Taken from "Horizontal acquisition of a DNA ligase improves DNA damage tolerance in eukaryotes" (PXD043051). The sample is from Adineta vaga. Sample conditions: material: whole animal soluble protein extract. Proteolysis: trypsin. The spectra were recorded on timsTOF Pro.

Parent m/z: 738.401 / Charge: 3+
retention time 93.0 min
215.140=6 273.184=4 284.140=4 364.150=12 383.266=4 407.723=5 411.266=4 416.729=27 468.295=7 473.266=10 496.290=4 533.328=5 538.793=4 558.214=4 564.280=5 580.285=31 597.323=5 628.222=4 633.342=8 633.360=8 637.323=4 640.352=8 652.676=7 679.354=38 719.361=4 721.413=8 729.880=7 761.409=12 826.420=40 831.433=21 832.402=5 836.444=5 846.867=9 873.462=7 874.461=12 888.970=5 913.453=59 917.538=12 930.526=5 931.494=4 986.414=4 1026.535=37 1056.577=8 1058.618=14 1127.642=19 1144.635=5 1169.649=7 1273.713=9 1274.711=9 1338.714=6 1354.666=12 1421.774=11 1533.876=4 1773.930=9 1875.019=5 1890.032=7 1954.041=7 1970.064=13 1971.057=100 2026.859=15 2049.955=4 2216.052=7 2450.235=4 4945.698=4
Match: ELPVLWHQALLSFVQNYR
Match confidence: 0.90
Theoretical neutral mass: 2212.1793 Da
Explained intensity: 51%
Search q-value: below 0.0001
Residues whose order the peaks leave open: E1-L2, P3-L5, W6-H7, Q8-L10, Q15-R18
Peak labels: 215.140 = a2, 496.290 = int. PVLW, 580.285 = y4, 597.323 = y10-NH3^2, 679.354 = y5, 729.880 = y12-NH3^2, 761.409 = int. PVLWHQ, 826.420 = y6, 831.433 = y13^2, 913.453 = y7, 1026.535 = y8, 1169.649 = b10-H2O, 1338.714 = y11, 1954.041 = y16-NH3, 1971.057 = y16